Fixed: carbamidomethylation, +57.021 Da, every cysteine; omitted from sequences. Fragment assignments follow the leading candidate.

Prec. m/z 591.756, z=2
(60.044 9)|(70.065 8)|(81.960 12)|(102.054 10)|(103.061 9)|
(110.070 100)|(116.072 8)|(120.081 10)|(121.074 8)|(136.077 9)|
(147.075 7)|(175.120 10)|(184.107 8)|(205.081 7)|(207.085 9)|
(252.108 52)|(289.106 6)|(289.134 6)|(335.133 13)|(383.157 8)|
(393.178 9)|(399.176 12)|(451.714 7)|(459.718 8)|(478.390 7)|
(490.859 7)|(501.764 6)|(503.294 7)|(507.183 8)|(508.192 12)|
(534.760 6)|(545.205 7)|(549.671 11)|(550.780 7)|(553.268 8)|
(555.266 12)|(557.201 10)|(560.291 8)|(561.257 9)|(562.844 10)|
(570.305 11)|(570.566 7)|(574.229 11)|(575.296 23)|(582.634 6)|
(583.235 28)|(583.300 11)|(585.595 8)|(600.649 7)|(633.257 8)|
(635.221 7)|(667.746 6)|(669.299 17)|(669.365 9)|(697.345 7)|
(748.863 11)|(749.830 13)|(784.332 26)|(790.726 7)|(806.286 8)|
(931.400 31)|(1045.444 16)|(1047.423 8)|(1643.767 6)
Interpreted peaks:
175.120: y1+ +R
669.299: y5+
784.332: y6+ +D
931.400: y7+ +F
1045.444: y8+ +N
252.108: b2+ +HN
399.176: b3+ +F
102.054: immonium E
110.070: immonium H
120.081: immonium F
Ranked matches:
#1 HNFDFEAM[Oxidation]R	0.99
Modifications: oxidation on M8; Molecular formula: C51H71N15O16S; Monoisotopic mass: 1181.4924 Da; Matched intensity: 37%; Backbone bonds with an ion: 5 of 8; Protein's organism: Haloferax mediterranei; Observed mass: 1181.497 Da

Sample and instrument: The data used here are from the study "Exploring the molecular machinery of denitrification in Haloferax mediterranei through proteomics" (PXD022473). Material from Haloferax mediterranei ATCC 33500 was analysed. Sample details: strain: R-4 (ATCC 33500); material: membrane fraction (detergent micelles); genotype: wild type; treatment: anaerobic with 50 mM nitrate (denitrifying); time: 6 days anaerobic incubation; medium: 20% salt water with 0.5% yeast extract; extract: Triton X-100 solubilised membrane proteins; method: reversed-phase peptide LC, positive ESI QTOF, Auto MS/MS. Enzymatic digestion was performed using trypsin. These are CID spectra.